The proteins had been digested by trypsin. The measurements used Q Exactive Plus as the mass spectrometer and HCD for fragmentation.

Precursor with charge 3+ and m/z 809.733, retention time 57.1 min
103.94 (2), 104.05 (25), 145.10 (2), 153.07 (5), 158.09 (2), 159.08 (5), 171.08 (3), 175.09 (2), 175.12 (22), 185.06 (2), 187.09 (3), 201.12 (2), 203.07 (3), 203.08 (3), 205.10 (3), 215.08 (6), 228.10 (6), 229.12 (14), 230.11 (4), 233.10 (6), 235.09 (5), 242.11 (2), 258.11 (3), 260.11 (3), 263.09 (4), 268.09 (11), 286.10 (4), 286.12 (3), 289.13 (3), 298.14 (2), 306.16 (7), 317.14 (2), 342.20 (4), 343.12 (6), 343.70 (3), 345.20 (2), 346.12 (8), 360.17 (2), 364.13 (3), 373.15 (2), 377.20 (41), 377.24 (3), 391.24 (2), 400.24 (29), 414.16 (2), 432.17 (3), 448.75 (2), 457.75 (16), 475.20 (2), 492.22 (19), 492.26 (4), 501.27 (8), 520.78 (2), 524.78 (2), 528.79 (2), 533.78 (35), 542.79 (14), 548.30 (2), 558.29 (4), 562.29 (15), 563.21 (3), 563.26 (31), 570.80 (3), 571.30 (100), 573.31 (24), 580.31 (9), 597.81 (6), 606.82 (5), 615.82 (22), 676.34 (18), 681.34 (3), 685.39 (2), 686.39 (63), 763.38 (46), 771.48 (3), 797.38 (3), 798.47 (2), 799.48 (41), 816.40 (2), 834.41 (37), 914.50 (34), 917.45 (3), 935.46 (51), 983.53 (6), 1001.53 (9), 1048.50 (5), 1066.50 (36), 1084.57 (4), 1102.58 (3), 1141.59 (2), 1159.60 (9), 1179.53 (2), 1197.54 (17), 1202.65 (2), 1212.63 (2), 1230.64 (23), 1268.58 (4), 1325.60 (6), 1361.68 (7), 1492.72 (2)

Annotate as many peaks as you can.
mz,ion
104.05,Imm-M
158.09,y1-17
159.08,int TG
175.09,int AM-28
175.12,y1
185.06,int DS-18
201.12,int SL
203.07,int DS
203.08,int AM
205.10,int MT-28
215.08,int MT-18
229.12,int LD
230.11,int TGA
233.10,int MT
235.09,int MM-28
258.11,int ADA
260.11,int GAM
263.09,int MM
289.13,y2-17
306.16,y2
317.14,int STGA
342.20,int LDL
345.20,b1
346.12,int MMT-18
360.17,y3-17
364.13,int MMT
377.20,y3
475.20,y4-17
492.22,y4
563.26,y5
573.31,b3
676.34,y6
686.39,b4
763.38,y7
771.48,a5
799.48,b5
816.40,y8-18
834.41,y8
914.50,b6
917.45,y9-18
935.46,y9
983.53,b7-18
1001.53,b7
1048.50,y10-18
1066.50,y10
1084.57,b8-18
1102.58,b8
1141.59,b9-18
1159.60,b9
1179.53,y11-18
1197.54,y11
1202.65,a10
1212.63,b10-18
1230.64,b10
1268.58,y12
1325.60,y13
1361.68,b11
1492.72,b12

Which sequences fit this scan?
[+229.1629]-DLDLIDSTGAMMTASLADAMR
Posterior probability: 99%
Other candidates: none found

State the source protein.
Glycine betaine ABC transporter substrate-binding protein (DQK91_03140, A0A6P1ZJF1), residues 162 to 182.

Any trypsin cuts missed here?
None.

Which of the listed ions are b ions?
b1, b3, b4, b5, b6, b7, b8, b9, b10, b11 and b12.

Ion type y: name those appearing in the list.
y1, y2, y3, y4, y5, y6, y7, y8, y9, y10, y11, y12 and y13.